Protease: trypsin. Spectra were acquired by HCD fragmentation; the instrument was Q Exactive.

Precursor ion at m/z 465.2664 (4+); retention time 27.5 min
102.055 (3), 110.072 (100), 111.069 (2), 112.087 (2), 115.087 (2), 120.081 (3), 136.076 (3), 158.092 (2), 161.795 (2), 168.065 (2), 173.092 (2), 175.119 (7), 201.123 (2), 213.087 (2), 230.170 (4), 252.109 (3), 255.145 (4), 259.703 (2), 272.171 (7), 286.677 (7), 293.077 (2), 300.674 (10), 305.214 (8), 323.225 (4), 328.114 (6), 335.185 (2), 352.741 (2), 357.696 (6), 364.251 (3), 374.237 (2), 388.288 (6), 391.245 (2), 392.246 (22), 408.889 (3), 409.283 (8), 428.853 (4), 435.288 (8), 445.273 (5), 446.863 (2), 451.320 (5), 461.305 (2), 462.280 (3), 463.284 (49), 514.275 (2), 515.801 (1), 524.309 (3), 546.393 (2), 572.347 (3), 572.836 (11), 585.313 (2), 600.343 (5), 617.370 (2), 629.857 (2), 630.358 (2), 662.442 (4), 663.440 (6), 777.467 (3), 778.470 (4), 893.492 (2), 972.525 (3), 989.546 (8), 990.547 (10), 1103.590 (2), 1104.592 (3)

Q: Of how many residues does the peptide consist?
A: It contains 11 residues.

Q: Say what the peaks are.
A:
y1 +R: 175.119
y2 +P: 272.171
y3^2 +K(+304.21): 352.741
y4^2 +I: 409.283
y6^2 +DD: 524.309
y7^2 +P: 572.836
y8^2 +N: 629.857
b1 +(+304.21)-S: 392.246
b2 +A: 463.284
b3 +H: 600.343
b3^2: 300.674
b4^2 +N: 357.696
y1-17: 158.092
y2-17: 255.145
y6-17^2: 515.801
b2-18: 445.273
a1: 364.251
a2: 435.288
a3: 572.347
int(PD): 213.087
int(HN): 252.109
int(PDD): 328.114
int(IK(+304.21)): 546.393
immonium H: 110.072
immonium R-17: 112.087
intact tag: 305.214
y8^2 M+1: 630.358

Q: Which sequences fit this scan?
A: (+304.21)-SAHNPDDIK(+304.21)PR, probability 0.99

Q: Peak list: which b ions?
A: b1, b2, b3 and b4.

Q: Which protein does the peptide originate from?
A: Protein CASC3 (CASC3, O15234), residues 246 to 256.

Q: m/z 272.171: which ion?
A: The ion at m/z 272.171 is y2, corresponding to the last 2 residues (PR), charge 1+.

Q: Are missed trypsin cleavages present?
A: No missed sites.